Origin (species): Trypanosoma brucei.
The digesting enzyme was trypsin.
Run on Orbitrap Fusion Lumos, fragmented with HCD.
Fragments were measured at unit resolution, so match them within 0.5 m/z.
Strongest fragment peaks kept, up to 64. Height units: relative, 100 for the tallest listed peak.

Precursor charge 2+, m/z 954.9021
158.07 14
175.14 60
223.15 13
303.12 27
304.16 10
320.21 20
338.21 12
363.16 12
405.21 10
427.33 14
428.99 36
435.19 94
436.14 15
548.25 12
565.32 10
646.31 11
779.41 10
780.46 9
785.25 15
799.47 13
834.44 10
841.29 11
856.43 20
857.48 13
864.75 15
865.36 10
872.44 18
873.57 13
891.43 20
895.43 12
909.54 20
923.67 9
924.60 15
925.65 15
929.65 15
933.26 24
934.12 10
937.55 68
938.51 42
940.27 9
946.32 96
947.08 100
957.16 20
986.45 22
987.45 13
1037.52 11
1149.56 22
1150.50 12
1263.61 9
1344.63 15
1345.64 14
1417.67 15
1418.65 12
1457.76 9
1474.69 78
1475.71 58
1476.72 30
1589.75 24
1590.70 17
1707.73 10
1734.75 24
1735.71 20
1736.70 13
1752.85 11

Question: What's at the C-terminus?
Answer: That is arginine (R).

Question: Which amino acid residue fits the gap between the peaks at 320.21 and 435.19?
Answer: The distance between the peaks is 114.98, which fits the residue mass of aspartate (D), 115.03.

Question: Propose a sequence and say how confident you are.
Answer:
  YRDGPGNYNSGYC[Carbamidomethyl]TER (99%)

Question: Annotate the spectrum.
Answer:
mz,ion
175.14,y1
405.21,y3
565.32,y4
785.25,y6
872.44,y7
986.45,y8
1149.56,y9
1263.61,y10
1417.67,y12
1474.69,y13
1589.75,y14
320.21,b2
435.19,b3
646.31,b6
1037.52,b9
1344.63,b12
1734.75,b15
158.07,y1-NH3
548.25,y4-NH3
303.12,b2-NH3
895.43,a8
946.32,prec-H2O^2
436.14,b3 13C
987.45,y8 13C
1150.50,y9 13C
1345.64,b12 13C
1418.65,y12 13C
1475.71,y13 13C
1590.70,y14 13C
1735.71,b15 13C

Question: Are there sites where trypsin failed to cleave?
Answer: Yes; the enzyme missed 1, after R2.

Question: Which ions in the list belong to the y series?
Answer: y1, y3, y4, y6, y7, y8, y9, y10, y12, y13 and y14.